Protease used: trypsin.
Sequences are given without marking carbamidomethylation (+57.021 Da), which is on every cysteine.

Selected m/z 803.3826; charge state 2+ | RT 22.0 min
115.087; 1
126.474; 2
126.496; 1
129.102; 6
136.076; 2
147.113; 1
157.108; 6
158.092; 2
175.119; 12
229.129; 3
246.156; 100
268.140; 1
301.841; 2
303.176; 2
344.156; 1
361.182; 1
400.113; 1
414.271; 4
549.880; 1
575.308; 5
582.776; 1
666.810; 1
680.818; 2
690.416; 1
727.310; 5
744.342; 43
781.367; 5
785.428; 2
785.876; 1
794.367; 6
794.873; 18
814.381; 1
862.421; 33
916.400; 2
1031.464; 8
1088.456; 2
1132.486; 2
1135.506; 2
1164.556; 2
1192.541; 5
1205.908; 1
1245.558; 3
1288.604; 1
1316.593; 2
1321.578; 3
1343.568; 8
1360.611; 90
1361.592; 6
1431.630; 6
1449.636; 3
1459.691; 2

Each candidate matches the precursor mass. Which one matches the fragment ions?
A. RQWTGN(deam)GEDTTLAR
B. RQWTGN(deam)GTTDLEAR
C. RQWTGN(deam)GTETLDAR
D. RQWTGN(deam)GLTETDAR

It is C, RQWTGN(deam)GTETLDAR.

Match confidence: firm
Fragment annotation: 157.11 -> y1-H2O | 158.09 -> y1-NH3 | 175.12 -> y1 | 229.13 -> y2-NH3 | 246.16 -> y2 | 268.14 -> b2-NH3 | 344.16 -> y3-NH3 | 361.18 -> y3 | 575.31 -> y5 | 680.82 -> b12 2+ | 727.31 -> b6-NH3 | 744.34 -> b6 | 794.37 -> precursor-H2O 2+ | 794.87 -> precursor-NH3 2+ | 862.42 -> y8 | 1031.46 -> b9 | 1132.49 -> b10 | 1135.51 -> y11 | 1321.58 -> y12 | 1343.57 -> b12-NH3 | 1360.61 -> b12 | 1431.63 -> b13 | 1449.64 -> y13